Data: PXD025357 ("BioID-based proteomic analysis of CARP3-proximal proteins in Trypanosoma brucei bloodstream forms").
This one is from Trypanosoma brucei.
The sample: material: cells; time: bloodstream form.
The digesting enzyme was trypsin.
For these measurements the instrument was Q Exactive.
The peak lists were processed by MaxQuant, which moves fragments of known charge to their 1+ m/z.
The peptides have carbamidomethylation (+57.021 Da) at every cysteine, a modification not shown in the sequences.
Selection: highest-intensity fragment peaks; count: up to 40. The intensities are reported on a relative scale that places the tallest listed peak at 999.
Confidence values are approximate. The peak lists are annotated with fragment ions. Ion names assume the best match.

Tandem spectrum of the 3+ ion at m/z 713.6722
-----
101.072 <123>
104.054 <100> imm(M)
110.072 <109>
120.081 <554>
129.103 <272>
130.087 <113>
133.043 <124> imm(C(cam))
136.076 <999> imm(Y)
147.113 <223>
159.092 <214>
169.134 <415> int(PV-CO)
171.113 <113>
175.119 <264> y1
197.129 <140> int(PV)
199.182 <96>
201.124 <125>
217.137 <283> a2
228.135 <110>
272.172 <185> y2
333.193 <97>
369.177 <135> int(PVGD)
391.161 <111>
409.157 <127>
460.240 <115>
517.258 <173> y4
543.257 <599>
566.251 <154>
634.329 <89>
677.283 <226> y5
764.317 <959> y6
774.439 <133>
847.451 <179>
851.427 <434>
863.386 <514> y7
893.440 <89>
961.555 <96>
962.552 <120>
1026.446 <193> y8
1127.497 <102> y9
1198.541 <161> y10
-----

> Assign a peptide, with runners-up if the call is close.
* LMPVGDNTLATYVSCMNPR	almost certain, 99%

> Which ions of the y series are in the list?
y1, y2, y4, y5, y6, y7, y8, y9 and y10.

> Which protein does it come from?
START domain-containing protein (Tb10.70.4930, Q38BX2), residues 208 to 226.